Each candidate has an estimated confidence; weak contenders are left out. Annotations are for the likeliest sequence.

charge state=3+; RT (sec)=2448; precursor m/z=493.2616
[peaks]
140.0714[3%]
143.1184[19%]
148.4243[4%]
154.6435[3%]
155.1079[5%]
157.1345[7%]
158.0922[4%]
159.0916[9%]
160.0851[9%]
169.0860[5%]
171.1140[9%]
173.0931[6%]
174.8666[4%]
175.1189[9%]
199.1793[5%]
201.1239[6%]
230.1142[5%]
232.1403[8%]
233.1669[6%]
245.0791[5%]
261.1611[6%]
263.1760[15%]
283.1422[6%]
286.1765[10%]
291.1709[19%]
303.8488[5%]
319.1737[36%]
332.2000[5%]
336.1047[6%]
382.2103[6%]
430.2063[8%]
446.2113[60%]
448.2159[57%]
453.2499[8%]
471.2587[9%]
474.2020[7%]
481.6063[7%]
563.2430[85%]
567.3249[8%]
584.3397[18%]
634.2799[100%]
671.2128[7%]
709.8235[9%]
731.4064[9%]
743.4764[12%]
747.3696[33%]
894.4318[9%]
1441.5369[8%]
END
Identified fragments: 175.1189 y1 +R | 232.1403 y2 +G | 319.1737 y3 +S | 448.2159 y4 +E | 563.2430 y5 +D | 634.2799 y6 +A | 747.3696 y7 +L | 894.4318 y8 +F | 171.1140 b2 +AV | 471.2587 b5 +QTA | 584.3397 b6 +L | 731.4064 b7 +F | 158.0922 y1-NH3 | 430.2063 y4-H2O | 382.2103 b4-H2O | 453.2499 b5-H2O | 143.1184 a2 | 173.0931 int(TA) | 230.1142 int(QT) | 233.1669 int(LF-CO) | 245.0791 int(DE) | 261.1611 int(LF) | 286.1765 int(TAL) | 332.2000 int(ALF)
ID: AVQTALFLADESGR
Confidence in the match: 0.99
Other possibilities: -
Chemical formula: C64H104N18O22; Theoretical neutral mass: 1476.7573 Da; Precursor error: +3.9 ppm; Cleavages seen: 10 of 13; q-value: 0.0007; Measured neutral mass: 1476.763 Da; Residues whose order the peaks leave open: A1-V2, Q3-A5

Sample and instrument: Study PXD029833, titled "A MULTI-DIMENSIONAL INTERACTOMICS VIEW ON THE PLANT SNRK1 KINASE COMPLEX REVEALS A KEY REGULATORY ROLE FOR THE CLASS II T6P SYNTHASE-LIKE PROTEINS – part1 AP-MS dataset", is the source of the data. Taxon: Arabidopsis thaliana. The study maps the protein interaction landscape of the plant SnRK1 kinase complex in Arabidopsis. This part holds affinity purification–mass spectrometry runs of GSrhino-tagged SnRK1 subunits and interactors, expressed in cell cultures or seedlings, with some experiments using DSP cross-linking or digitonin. Peptides were produced with trypsin as the protease.